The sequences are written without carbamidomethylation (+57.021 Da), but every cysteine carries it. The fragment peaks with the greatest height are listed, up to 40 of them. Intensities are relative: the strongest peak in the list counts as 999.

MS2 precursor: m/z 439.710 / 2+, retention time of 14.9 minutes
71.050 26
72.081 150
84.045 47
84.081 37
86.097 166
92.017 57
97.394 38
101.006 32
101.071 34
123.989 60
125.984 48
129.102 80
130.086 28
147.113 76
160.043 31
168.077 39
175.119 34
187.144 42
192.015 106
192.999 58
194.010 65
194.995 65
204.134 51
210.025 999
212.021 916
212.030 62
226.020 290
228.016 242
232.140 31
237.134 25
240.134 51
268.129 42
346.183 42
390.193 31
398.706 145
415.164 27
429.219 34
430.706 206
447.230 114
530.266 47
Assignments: 430.706 -> parent-H2O++, 72.081 -> imm(V), 447.230 -> y(4), 84.045 -> imm(Q-NH3), 530.266 -> y(5)-CH4SO, 268.129 -> b(3)-NH3, 346.183 -> y(3), 168.077 -> b(2)-H2O, 429.219 -> y(4)-H2O, 101.071 -> a(1), 175.119 -> y(1), 232.140 -> y(2), 415.164 -> b(4)-NH3
ID: QGVM[Oxidation]TNGR (confidence 0.99)
PTMs: oxidation on M4; Elemental formula: C33H59N13O13S; Monoisotopic mass: 877.4076 Da; Bond coverage: 4 of 7; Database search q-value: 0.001; From protein: Small ribosomal subunit protein eS6 (PLOB_00009739, A0ABN8QSE2); Protein positions: 65-72; Organism: Porites lobata; Measured neutral mass: 877.405 Da

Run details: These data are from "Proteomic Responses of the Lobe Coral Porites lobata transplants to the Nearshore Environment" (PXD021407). Origin (species): Porites lobata. Enzyme used for proteolysis: trypsin. The instrument was Q Exactive, and the fragmentation method was HCD.